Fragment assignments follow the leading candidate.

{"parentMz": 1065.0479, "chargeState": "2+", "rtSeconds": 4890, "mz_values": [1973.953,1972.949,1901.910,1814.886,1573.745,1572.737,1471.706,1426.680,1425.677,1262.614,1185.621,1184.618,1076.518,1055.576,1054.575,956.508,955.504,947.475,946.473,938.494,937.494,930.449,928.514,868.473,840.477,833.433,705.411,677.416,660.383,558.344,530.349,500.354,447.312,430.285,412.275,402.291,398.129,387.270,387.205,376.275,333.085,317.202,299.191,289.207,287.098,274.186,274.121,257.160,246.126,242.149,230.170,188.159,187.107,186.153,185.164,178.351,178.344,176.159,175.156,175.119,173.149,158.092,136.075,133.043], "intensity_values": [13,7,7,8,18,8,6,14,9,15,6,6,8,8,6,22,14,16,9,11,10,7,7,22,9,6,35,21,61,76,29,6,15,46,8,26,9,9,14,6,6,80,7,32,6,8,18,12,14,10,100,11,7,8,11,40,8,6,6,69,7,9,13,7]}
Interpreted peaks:
y1 +R 175.119
y2 +V 274.186
y3 +L 387.270
y4 +L 500.354
y5 +C[Carbamidomethyl] 660.383
y8 +NGD 946.473
b1 +[TMT6plex]-S 317.202
b2 +L 430.285
b3 +Q 558.344
b4 +F 705.411
b5 +Y 868.473
b6 +S 955.504
b7 +V 1054.575
y1-NH3 158.092
y2-NH3 257.160
b2-H2O 412.275
b6-H2O 937.494
a1 289.207
a2 402.291
a3 530.349
a4 677.416
a5 840.477
int SV 187.107
int LQ 242.149
int C[Carbamidomethyl]L-CO 246.126
int C[Carbamidomethyl]L 274.121
int NGD 287.098
int GDC[Carbamidomethyl] 333.085
int C[Carbamidomethyl]LL 387.205
immonium C(cam) 133.043
immonium Y 136.075
cleaved tag 230.170
b6-H2O iso1 938.494
b7 iso1 1055.576
Potential peptides:
* [TMT6plex]-SLQFYSVENGDC[Carbamidomethyl]LLVR (confidence 99%)
Modifications: a TMT 6/10/11-plex tag on the N-terminus and carbamidomethylation on C12; Elemental formula: C91[13C]4H150N23[15N]O29S; Intensity explained: 72%; Backbone bonds with an ion: 13 of 15; From protein: Tubulin-specific chaperone E (TBCE, Q15813); Residues: 511-526; Protein's organism: Homo sapiens; Observed mass: 2128.081 Da

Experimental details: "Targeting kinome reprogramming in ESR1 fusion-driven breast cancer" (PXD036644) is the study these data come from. Organisms in this study: Homo sapiens and Mus musculus. The sample: material: patient-derived xenograft tumor; clinical group: ER-positive breast cancer; fraction: 05. The protein sample was treated with trypsin for digestion. Instrument: LTQ Orbitrap, HCD.